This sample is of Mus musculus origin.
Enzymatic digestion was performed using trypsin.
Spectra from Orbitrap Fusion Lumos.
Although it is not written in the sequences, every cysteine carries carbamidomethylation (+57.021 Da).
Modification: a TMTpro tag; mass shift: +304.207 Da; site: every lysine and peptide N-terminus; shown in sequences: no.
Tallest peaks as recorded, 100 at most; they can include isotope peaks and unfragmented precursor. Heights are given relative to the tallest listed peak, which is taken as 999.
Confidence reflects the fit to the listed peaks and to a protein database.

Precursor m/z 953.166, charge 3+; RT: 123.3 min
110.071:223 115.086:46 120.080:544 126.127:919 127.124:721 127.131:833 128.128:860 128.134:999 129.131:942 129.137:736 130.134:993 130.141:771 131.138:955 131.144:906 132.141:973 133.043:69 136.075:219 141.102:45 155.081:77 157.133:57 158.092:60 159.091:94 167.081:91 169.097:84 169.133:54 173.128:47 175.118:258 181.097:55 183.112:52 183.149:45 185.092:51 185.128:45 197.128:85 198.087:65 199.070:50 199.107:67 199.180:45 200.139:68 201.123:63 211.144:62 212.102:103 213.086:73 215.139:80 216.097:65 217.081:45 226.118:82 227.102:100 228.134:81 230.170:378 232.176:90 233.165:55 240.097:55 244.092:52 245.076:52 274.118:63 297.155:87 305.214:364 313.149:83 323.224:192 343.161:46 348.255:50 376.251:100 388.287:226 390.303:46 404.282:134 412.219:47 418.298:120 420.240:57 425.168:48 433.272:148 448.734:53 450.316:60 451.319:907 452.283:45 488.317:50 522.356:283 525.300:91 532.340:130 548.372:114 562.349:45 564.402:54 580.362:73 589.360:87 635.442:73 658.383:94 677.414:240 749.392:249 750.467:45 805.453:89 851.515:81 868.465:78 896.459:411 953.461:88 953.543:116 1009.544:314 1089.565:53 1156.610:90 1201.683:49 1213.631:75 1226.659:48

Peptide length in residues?
It has 20 residues.

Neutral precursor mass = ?
Evaluating 3 × (m/z − 1.00728) gives 2856.476 Da.

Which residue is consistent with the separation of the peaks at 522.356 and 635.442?
The difference is 113.086, which corresponds to leucine or isoleucine (L/I), residue mass 113.084.

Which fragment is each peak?
y1 +K (451.319), y2 +A (522.356), y3 +I (635.442), y4 +D (750.467), y5 +T (851.515), b1 +Q (433.272), b2 +V (532.340), b3 +G (589.360), b4 +C (749.392), b5 +F (896.459), b6 +L (1009.544), b7 +F (1156.610), b8 +G (1213.631), a5 (868.465), imm F (120.080), imm C(cam) (133.043), whole tag (305.214), reporter ion (126.127), reporter ion (127.124), reporter ion (127.131), reporter ion (128.128), reporter ion (128.134), reporter ion (129.131), reporter ion (129.137), reporter ion (130.134), reporter ion (130.141), reporter ion (131.138), reporter ion (131.144), reporter ion (132.141)

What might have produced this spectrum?
QVGCFLFGCAISQSFTDIAK
ID confidence: 99%

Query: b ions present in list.
b1, b2, b3, b4, b5, b6, b7 and b8.

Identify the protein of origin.
Phospholipid phosphatase 3 (Plpp3, Q99JY8), residues 130 to 149.